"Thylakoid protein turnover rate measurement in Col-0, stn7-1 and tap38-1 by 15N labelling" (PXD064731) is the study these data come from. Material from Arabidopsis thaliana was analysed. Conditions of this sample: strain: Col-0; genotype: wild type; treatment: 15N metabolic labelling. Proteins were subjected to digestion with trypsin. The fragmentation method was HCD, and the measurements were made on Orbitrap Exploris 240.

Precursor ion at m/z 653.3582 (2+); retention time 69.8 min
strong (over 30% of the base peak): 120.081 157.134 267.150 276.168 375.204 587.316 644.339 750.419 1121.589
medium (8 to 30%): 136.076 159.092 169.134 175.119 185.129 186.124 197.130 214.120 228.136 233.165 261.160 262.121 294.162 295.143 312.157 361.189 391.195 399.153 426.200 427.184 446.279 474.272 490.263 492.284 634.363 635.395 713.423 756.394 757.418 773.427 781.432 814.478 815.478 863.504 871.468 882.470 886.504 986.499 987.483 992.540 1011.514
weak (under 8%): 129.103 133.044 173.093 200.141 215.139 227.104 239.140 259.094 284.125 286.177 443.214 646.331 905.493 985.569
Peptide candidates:
  ALEELDSLFLR | 99%
Modifications: none
Theoretical neutral mass: 1304.6976 Da
Mass error: +3.2 ppm
Bond coverage: 6 of 10
Stretches of unproven order: A1-L2, S7-L10
Fragment ions: 120.081 [imm. F], 157.134 [a2], 175.119 [y1], 185.129 [b2], 286.177 [a3], 443.214 [b4], 635.395 [y5], 750.419 [y6], 863.504 [y7], 992.540 [y8], 1121.589 [y9]
Further peaks fit a co-eluting peptide: FFETFAAPFTK, charge 2, m/z 653.33; its peaks: 295.143 [b2], 492.284 [y4], 634.363 [y6], 781.432 [y7], 882.470 [y8], 1011.514 [y9]